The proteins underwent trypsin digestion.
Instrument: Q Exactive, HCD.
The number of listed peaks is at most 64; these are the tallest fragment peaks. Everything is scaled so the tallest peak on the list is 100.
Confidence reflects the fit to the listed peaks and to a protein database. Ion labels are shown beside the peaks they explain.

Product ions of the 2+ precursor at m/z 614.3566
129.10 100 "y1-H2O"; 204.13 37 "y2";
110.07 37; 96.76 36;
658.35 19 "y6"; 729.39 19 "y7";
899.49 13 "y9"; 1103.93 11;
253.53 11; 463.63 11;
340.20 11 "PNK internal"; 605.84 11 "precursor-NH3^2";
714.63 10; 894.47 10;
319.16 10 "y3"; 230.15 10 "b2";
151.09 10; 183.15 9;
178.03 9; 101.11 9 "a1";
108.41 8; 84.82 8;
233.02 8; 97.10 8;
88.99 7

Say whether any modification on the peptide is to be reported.
No modifications to list.

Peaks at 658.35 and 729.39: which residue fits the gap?
The residue mass of alanine (A) is 71.04, which matches the gap of 71.04.

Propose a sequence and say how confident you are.
KTVGIAPNKDGK - 0.99

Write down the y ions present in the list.
y2, y3, y6, y7 and y9.